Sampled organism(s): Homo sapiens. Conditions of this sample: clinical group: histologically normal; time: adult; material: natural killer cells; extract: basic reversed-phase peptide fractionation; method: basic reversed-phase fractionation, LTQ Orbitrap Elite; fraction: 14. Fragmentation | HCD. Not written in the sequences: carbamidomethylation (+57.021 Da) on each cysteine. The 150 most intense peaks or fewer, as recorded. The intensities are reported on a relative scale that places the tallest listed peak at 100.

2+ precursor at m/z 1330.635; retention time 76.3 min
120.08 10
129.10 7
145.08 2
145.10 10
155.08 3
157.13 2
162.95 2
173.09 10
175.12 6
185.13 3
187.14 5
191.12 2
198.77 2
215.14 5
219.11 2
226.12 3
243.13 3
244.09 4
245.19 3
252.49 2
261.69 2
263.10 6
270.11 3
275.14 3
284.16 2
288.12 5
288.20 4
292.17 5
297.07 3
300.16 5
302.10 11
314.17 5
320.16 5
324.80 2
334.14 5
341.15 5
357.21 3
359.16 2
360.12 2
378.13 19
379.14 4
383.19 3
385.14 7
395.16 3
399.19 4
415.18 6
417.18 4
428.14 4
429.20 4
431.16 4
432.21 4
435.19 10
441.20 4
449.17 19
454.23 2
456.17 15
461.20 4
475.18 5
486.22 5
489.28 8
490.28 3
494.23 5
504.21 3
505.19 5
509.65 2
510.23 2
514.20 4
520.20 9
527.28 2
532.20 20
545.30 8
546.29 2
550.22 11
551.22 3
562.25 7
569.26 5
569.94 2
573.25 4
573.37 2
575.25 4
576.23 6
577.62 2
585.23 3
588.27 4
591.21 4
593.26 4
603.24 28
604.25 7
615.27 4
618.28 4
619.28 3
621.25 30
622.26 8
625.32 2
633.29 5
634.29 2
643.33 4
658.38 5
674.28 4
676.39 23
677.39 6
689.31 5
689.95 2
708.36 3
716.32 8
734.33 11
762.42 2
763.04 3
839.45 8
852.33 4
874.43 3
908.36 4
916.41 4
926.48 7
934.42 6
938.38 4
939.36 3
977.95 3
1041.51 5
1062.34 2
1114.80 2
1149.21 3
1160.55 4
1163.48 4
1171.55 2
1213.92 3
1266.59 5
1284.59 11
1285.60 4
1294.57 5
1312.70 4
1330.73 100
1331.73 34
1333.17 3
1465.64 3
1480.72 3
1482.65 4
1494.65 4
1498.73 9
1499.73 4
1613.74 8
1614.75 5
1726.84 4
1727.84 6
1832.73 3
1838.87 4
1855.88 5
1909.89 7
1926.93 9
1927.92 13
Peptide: TAFDDAIAELDTLNEDSYKDSTLI
Confidence: confident
Could also be: none in contention
Chemical formula: C115H178N26O46; Theoretical neutral mass: 2659.2389 Da; Protein match: 14-3-3 protein gamma (YWHAG, P61981); Location: 199-222; Organism: Homo sapiens; Observed mass: 2659.255 Da; Order not fixed by the main ion series: T1-A2, T12-L13, N14-E15, K19-T22
Explained peaks: imm. F 120.08 | a2 145.10 | b2-H2O 155.08 | internal-AI-CO 157.13 | b2 173.09 | internal-AI 185.13 | internal-TL-CO 187.14 | internal-AF-CO 191.12 | internal-TL 215.14 | internal-AF 219.11 | internal-EL 243.13 | internal-NE 244.09 | y2 245.19 | internal-FD 263.10 | a3 292.17 | internal-DAI 300.16 | internal-DDA 302.10 | internal-IAE 314.17 | b3 320.16 | internal-AFD 334.14 | internal-FDD 378.13 | internal-FDD 13C 379.14 | internal-DDAI 415.18 | b4-H2O 417.18 | internal-AELD 429.20 | internal-KDST 432.21 | b4 435.19 | internal-AFDD 449.17 | internal-DSYK 494.23 | b5-H2O 532.20 | b5 550.22 | b5 13C 551.22 | a6 593.26 | b6-H2O 603.24 | b6-H2O 13C 604.25 | b6 621.25 | b6 13C 622.26 | y6-H2O 658.38 | y6 676.39 | y6 13C 677.39 | b7-H2O 716.32 | b7 734.33 | y7 839.45 | b9-H2O 916.41 | y8 926.48 | b9 934.42 | y9 1041.51 | y11-H2O 1266.59 | y11 1284.59 | y11 13C 1285.60 | y13-H2O 1480.72 | y13 1498.73 | y13 13C 1499.73 | y14 1613.74 | y14 13C 1614.75 | y15 1726.84 | y15 13C 1727.84 | y16-NH3 1838.87 | y16 1855.88 | y17-NH3 1909.89 | y17 1926.93 | y17 13C 1927.92